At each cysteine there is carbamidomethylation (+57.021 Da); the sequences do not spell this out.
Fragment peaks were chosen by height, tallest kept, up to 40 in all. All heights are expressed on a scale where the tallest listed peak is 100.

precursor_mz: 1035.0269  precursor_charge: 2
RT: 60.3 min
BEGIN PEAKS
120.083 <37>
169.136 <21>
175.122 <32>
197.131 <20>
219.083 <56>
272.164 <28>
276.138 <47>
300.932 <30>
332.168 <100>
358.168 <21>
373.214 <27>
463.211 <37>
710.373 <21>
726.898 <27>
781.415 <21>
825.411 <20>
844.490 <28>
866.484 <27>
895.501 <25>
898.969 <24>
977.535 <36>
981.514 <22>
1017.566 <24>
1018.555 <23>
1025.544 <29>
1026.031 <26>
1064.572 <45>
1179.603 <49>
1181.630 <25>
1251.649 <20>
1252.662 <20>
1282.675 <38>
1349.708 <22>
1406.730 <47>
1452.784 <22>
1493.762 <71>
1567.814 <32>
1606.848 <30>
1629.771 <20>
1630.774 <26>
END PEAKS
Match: AM(+15.99)LMLSGGIDSPVAGYLAMR - near certain
Calculated mass: 2068.0155 Da
Error: +11.5 ppm
Matched intensity: 50%
Backbone bonds with an ion: 12 of 19
Order taken from the database: A1-M2, G8-I9, P12-V13, G15-M19
Ions assigned:
BEGIN PEAKS
120.083 <37> "unassigned"
169.136 <21> "internal PV-CO"
175.122 <32> "y1+"
197.131 <20> "internal PV"
219.083 <56> "b2+"
272.164 <28> "unassigned"
276.138 <47> "unassigned"
300.932 <30> "unassigned"
332.168 <100> "b3+"
358.168 <21> "unassigned"
373.214 <27> "unassigned"
463.211 <37> "b4+"
710.373 <21> "y6+"
726.898 <27> "unassigned"
781.415 <21> "y7+"
825.411 <20> "unassigned"
844.490 <28> "unassigned"
866.484 <27> "unassigned"
895.501 <25> "unassigned"
898.969 <24> "unassigned"
977.535 <36> "y9+"
981.514 <22> "unassigned"
1017.566 <24> "unassigned"
1018.555 <23> "unassigned"
1025.544 <29> "unassigned"
1026.031 <26> "p-H2O++"
1064.572 <45> "y10+"
1179.603 <49> "y11+"
1181.630 <25> "unassigned"
1251.649 <20> "unassigned"
1252.662 <20> "unassigned"
1282.675 <38> "unassigned"
1349.708 <22> "y13+"
1406.730 <47> "y14+"
1452.784 <22> "unassigned"
1493.762 <71> "y15+"
1567.814 <32> "unassigned"
1606.848 <30> "y16+"
1629.771 <20> "unassigned"
1630.774 <26> "unassigned"
END PEAKS

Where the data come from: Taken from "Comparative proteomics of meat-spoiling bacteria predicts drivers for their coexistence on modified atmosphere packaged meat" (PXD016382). Experimental condition: material: bacterial cells; medium: meat simulation medium; time: exponential growth phase. Peptides were produced with trypsin as the protease. Acquisition: HCD on Q Exactive HF-X.